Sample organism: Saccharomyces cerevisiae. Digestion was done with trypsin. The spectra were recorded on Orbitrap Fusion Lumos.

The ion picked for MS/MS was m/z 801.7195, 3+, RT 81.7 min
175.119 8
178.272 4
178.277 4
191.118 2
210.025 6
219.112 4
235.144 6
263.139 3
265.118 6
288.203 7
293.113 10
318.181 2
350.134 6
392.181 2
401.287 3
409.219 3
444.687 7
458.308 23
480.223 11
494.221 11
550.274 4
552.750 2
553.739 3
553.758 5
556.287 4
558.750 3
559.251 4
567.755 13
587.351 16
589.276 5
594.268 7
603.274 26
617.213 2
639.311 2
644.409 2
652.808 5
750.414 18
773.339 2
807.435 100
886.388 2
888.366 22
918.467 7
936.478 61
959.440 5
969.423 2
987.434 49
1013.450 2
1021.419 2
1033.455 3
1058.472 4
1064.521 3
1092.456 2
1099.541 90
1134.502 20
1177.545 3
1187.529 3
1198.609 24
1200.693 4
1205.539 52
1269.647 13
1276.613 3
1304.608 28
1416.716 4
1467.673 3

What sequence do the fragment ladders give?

Precursor m/z = 801.7195, charge = 3+, neutral mass = 2402.137 Da.

y series, C-terminal residue first, counted from water plus a proton (19.018):
y1 175.119: +156.101 = R
y2 288.203: +113.084 = L/I
y3 401.287: +113.084 = L/I
y4 458.308: +57.021 = G
y5 587.351: +129.043 = E
y6 750.414: +163.063 = Y
y7 807.435: +57.021 = G
y8 936.478: +129.043 = E
y9 1099.541: +163.063 = Y
y10 1198.609: +99.068 = V
y11 1269.647: +71.038 = A
y12 1416.716: +147.069 = F
What remains between the final y ion and the whole peptide (MH+)? 986.43 = an open gap

b-ion ladder, read starting at the N-terminus, from a single proton (1.007):
b ion 409.219: +408.212 = an open gap
b ion 556.287: +147.068 = F
b ion 773.339: +217.052 = possibly C(+57.02) + G
b ion 888.366: +115.027 = D
b ion 987.434: +99.068 = V
b ion 1134.502: +147.068 = F
b ion 1205.539: +71.037 = A
b ion 1304.608: +99.069 = V
b ion 1467.673: +163.065 = Y

So far the sequence reads <408.212>F<217.052>DVFAVYEGYEGLLR, with masses in place of the unread parts. Mass does not tell L from I, so L stands for either.

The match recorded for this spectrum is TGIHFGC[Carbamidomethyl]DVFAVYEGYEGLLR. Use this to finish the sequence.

408.212: TGIH, 408.212 by calculation
217.052: GC[Carbamidomethyl], 217.052 by calculation
Calculated mass 2402.137 Da; observed 2402.137 Da.

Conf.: 0.99
Interpreted peaks:
mz,ion
175.119,y1
288.203,y2
401.287,y3
458.308,y4
587.351,y5
750.414,y6
807.435,y7
936.478,y8
1099.541,y9
550.274,y9^2
1198.609,y10
1269.647,y11
1416.716,y12
409.219,b4
556.287,b5
773.339,b7
888.366,b8
444.687,b8^2
987.434,b9
494.221,b9^2
1134.502,b10
567.755,b10^2
1205.539,b11
603.274,b11^2
1304.608,b12
652.808,b12^2
1467.673,b13
1058.472,b19^2
918.467,y8-18
969.423,b9-18
558.750,b10-18^2
1187.529,b11-18
594.268,b11-18^2
959.440,a9
1177.545,a11
1276.613,a12
191.118,internal FA-28
219.112,internal FA
235.144,internal VY-28
263.139,internal VY
265.118,internal YE-28
293.113,internal YE
318.181,internal VFA
350.134,internal YEG
392.181,internal VYE
559.251,b10-18^2 isotope